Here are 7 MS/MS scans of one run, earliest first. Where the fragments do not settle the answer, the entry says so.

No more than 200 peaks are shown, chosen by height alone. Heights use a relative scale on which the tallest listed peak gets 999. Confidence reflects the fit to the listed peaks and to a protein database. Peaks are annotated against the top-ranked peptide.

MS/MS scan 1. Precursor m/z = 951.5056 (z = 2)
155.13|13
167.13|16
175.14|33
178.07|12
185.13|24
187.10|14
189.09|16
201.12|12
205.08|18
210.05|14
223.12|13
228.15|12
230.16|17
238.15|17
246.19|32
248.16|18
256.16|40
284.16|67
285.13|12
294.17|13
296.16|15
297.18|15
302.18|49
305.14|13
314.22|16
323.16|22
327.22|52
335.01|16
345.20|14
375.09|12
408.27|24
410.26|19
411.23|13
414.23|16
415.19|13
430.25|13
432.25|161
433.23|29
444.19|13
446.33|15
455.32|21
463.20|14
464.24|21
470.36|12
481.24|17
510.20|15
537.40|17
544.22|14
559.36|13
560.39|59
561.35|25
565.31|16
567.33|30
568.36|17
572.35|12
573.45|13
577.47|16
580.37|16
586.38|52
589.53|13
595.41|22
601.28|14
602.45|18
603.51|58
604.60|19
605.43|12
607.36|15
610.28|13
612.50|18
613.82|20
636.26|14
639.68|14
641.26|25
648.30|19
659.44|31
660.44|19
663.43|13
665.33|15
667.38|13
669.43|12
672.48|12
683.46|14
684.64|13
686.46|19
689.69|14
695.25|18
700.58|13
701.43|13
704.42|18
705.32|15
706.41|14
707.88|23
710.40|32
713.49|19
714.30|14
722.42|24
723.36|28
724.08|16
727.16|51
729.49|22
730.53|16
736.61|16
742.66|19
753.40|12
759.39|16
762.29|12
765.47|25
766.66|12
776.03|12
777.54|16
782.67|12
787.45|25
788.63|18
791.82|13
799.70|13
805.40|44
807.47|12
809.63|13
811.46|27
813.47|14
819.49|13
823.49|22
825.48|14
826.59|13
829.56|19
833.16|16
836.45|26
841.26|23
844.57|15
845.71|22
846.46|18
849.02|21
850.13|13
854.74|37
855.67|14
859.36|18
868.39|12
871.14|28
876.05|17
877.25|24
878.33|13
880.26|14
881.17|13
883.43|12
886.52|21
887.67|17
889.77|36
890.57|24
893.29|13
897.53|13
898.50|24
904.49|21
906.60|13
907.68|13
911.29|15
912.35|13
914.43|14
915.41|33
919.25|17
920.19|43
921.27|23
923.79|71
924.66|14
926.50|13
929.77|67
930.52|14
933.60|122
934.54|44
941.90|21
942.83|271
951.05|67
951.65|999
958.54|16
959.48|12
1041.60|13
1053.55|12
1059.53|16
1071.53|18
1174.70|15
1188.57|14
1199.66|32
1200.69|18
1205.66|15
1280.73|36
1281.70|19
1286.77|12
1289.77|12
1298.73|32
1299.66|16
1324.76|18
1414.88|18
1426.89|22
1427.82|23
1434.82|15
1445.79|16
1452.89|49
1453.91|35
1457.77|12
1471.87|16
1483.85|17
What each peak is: no ion series assigned
First choice: no reliable match

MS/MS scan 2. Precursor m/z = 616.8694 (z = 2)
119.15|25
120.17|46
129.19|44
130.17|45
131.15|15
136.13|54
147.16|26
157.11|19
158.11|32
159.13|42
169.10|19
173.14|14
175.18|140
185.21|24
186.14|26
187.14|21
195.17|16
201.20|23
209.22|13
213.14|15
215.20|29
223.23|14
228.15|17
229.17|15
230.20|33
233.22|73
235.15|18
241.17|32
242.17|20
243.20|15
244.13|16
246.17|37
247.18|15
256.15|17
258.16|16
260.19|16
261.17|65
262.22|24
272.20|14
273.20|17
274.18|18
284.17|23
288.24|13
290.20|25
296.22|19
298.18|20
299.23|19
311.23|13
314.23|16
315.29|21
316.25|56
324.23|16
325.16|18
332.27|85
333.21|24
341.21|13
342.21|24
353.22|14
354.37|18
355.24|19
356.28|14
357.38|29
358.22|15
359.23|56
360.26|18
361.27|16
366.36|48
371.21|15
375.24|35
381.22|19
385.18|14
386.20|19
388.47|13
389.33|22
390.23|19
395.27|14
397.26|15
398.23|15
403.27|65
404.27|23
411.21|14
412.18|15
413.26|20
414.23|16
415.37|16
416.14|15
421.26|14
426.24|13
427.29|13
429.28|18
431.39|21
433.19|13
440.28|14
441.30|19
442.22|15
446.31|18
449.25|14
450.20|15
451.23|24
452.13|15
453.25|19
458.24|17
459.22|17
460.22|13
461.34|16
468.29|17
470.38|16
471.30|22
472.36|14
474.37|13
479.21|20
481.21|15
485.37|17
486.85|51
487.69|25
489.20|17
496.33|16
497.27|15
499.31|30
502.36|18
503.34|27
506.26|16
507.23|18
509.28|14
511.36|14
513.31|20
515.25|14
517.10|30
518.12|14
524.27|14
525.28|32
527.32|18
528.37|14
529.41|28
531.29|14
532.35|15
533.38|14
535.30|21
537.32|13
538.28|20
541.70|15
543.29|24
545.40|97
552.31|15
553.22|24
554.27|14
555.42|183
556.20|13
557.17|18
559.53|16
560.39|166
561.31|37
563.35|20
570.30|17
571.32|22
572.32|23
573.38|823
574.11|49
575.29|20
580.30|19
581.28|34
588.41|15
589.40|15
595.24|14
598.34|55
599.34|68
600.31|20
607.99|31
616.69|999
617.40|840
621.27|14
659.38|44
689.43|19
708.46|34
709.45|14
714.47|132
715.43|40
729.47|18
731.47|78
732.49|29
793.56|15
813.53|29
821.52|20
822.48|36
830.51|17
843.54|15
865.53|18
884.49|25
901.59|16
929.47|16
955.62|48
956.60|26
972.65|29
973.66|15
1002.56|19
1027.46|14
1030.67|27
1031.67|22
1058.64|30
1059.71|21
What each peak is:
imm. F: 120.17
y1-18: 157.11
y1-17: 158.11
y1: 175.18
a2: 233.22
b2: 261.17
y2: 274.18
b3: 332.27
a4: 375.24
b5: 502.36
y4-17 or y10^2: 560.39
b6: 599.34
b6 M+1: 600.31
y6-17: 714.47
y6-17 M+1: 715.43
y6: 731.47
y6 M+1: 732.49
y7-17: 813.53
y7: 830.51
y8-17: 884.49
y9-17: 955.62
y9-17 M+1: 956.60
y9: 972.65
y9 M+1: 973.66
b10: 1058.64
b10 M+1: 1059.71
First choice: LFAAVPGRFVR
Confidence in the match: high, 90%

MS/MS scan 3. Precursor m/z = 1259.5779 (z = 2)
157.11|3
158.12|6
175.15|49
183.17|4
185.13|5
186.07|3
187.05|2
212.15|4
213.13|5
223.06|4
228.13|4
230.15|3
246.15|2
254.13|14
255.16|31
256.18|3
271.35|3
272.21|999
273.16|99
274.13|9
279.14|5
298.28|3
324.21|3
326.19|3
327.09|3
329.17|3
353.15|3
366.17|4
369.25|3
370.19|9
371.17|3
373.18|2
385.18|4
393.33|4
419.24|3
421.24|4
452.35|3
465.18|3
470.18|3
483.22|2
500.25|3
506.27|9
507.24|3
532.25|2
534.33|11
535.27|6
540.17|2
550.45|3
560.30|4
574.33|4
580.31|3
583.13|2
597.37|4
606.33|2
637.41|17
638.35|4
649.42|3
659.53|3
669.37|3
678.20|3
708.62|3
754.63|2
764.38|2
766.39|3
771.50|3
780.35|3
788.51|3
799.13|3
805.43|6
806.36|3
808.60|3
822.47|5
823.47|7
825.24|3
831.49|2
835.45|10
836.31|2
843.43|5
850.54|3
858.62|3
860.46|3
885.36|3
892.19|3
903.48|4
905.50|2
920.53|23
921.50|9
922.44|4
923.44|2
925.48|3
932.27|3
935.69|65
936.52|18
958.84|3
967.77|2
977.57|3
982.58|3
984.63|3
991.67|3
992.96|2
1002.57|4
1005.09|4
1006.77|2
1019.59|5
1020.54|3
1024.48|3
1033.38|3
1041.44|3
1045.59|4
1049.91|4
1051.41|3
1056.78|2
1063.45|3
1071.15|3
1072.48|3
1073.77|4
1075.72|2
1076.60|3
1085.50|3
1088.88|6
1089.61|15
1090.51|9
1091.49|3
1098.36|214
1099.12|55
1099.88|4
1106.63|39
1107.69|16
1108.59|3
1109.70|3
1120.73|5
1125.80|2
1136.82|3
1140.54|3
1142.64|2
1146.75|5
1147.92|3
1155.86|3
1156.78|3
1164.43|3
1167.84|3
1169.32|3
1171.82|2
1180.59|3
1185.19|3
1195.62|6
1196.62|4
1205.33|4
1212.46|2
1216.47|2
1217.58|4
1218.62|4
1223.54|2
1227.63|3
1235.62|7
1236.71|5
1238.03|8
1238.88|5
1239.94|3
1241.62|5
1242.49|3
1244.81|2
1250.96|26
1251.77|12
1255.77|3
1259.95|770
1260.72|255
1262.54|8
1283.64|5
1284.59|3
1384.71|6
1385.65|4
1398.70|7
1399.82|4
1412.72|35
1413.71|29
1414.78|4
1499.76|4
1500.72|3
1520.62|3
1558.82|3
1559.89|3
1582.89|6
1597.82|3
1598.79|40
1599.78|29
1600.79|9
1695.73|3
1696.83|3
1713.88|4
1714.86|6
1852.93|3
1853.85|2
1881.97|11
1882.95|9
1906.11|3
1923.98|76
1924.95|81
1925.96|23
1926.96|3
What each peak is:
y1: 175.15
y2-17: 255.16
y2: 272.21
b8: 920.53
b8 M+1: 921.50
y16^2: 935.69
y19^2: 1098.36
y10: 1106.63
y10 M+1: 1107.69
b12: 1412.72
b12 M+1: 1413.71
y14: 1598.79
y14 M+1: 1599.78
First choice: [-17.0265]-QPDPIDRDVTYEPSGVESYDPR
Confidence in the match: high, 90%

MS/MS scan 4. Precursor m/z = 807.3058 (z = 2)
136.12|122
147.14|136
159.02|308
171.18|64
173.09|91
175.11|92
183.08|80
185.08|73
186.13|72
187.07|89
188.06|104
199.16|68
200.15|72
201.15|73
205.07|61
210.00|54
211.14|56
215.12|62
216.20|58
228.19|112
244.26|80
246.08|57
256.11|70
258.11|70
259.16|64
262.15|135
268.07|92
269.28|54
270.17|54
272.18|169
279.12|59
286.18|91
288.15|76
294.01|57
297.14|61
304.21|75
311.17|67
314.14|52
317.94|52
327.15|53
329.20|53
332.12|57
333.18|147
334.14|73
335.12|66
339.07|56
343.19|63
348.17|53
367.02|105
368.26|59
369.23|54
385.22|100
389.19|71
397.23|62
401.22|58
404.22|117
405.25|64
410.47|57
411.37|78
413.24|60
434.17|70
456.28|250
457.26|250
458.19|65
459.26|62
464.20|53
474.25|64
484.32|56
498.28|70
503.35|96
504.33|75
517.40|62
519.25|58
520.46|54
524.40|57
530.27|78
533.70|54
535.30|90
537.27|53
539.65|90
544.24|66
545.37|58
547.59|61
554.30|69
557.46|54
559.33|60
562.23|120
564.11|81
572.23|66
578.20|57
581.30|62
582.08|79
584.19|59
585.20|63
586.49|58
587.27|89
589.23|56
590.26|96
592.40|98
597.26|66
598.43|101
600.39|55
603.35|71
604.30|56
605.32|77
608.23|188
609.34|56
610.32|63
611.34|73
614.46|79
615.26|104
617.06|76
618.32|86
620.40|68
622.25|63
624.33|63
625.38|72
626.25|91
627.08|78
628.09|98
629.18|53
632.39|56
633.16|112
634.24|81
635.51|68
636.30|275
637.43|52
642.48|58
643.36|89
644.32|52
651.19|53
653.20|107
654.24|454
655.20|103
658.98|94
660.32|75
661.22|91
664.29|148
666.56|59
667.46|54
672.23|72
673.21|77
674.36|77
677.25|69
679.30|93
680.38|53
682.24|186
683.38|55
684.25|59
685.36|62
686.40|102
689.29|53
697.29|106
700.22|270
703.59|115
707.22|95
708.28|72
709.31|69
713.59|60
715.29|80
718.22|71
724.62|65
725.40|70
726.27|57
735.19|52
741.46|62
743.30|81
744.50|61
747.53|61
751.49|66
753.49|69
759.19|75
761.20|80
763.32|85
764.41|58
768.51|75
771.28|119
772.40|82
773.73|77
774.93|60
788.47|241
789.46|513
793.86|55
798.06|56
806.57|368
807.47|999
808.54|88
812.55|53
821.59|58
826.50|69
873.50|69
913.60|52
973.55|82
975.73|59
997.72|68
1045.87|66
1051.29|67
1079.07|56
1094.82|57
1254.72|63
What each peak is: no ion series assigned
First choice: unassigned

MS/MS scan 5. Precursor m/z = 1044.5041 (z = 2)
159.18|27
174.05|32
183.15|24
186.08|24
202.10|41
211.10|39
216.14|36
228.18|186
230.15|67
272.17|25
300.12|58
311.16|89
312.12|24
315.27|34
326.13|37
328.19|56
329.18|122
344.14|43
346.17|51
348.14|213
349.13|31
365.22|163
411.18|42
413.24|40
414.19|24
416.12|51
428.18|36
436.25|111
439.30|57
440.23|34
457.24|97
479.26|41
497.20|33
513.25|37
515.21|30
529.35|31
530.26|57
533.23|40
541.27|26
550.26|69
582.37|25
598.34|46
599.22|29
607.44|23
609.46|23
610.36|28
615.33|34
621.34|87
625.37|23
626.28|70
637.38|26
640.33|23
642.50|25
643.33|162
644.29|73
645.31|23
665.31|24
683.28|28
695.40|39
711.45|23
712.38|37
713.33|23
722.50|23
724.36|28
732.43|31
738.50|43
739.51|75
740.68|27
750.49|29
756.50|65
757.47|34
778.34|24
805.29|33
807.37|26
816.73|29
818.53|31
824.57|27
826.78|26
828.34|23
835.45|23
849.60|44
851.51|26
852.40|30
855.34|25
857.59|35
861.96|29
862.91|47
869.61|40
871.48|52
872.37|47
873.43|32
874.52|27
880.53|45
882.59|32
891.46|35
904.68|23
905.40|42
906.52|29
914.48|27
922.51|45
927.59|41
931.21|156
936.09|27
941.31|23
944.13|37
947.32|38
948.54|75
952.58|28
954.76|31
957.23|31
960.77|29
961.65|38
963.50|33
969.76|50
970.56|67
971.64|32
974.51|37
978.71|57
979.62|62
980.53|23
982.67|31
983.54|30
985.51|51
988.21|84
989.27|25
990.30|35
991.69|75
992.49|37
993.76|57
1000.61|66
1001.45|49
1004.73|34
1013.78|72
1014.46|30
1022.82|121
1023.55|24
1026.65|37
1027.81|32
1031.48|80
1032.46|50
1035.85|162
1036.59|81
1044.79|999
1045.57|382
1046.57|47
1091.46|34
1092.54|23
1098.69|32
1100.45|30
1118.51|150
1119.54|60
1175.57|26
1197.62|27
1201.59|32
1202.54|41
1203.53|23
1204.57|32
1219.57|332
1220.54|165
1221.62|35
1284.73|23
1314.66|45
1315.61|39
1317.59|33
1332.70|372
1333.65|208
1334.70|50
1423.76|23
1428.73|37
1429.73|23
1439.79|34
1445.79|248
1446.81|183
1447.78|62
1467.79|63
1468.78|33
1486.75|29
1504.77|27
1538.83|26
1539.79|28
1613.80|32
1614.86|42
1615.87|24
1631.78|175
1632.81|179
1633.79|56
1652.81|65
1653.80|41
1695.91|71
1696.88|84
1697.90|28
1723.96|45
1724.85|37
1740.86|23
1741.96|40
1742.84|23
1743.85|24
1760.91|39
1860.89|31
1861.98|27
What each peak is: no ion series assigned
First choice: not identified

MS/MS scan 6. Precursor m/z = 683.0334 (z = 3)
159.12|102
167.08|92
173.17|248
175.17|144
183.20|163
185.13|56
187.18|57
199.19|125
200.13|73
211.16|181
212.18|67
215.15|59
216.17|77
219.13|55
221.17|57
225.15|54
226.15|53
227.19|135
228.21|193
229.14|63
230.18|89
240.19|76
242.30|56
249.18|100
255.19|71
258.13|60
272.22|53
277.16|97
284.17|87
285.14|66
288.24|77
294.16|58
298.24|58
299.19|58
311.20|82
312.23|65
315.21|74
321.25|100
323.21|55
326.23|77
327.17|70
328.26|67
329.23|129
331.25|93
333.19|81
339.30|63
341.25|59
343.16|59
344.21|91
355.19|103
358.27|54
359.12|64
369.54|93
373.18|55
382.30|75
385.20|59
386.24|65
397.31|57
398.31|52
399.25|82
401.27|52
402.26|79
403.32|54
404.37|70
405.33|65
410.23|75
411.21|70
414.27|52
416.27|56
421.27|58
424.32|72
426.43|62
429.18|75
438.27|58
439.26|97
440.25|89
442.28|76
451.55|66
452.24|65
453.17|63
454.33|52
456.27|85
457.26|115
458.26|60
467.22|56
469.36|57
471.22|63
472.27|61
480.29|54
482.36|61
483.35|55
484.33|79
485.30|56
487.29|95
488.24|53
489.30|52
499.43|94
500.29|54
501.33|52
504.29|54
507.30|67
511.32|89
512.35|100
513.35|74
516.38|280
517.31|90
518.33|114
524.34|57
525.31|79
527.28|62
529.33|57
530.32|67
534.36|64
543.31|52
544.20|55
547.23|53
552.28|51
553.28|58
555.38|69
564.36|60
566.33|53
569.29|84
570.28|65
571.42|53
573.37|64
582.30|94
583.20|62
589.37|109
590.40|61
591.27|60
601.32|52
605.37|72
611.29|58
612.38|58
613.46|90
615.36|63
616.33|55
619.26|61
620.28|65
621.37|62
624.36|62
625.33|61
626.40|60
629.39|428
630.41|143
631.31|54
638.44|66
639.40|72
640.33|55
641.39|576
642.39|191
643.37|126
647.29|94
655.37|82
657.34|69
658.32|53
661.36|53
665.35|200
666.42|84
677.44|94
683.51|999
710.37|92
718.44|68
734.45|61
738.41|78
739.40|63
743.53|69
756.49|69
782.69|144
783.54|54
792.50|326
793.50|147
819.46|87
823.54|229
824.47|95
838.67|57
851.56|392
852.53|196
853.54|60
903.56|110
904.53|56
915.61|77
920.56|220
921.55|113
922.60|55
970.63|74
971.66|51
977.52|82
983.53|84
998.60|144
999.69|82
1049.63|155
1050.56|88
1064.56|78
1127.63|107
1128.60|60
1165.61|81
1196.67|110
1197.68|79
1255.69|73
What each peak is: no ion series assigned
First choice: no reliable match

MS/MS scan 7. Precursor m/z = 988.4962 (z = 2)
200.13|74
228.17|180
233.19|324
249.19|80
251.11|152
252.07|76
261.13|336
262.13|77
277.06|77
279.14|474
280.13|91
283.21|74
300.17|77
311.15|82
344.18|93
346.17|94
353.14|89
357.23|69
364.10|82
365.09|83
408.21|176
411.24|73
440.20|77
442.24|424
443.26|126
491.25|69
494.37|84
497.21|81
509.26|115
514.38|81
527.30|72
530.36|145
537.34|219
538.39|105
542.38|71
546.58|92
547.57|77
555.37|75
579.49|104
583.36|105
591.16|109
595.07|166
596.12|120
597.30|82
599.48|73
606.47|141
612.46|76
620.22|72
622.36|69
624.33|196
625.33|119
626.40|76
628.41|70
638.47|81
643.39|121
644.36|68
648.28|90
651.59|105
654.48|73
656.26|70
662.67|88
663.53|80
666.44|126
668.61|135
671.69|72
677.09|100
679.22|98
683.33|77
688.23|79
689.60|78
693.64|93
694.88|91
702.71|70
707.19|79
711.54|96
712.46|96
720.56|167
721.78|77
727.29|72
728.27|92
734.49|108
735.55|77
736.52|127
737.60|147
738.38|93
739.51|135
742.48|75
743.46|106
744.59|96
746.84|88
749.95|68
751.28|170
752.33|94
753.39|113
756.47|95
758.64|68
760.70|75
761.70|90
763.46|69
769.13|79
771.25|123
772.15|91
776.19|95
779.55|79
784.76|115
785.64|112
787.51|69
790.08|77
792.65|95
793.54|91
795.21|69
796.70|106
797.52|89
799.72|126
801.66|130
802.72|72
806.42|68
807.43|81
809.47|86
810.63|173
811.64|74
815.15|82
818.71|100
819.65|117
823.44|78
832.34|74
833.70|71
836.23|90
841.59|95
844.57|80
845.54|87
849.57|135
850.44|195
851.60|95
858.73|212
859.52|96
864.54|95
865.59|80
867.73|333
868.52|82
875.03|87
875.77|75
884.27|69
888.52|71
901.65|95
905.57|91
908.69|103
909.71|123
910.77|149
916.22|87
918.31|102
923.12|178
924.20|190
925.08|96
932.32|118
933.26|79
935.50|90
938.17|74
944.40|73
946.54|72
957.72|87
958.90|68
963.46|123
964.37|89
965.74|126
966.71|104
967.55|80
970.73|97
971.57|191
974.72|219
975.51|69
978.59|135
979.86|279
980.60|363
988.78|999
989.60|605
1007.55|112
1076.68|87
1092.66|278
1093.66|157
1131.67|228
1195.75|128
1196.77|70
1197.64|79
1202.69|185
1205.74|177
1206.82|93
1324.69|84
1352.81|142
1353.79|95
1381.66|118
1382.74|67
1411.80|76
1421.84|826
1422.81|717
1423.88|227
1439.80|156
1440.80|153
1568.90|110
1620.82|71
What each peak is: no ion series assigned
First choice: unassigned

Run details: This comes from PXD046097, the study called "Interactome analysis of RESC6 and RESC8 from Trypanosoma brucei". Material from Trypanosoma brucei was analysed. Experimental condition: strain: procyclic form 29-13; material: mitochondrial extract; extract: streptavidin pulldown of biotinylated proteins; genotype: RESC6-TurboID, RESC14 RNAi. Proteolytic enzyme: trypsin. Instrument: Orbitrap Fusion Lumos (fragmentation by HCD). Low-resolution MS/MS; allow 0.5 m/z on fragment masses.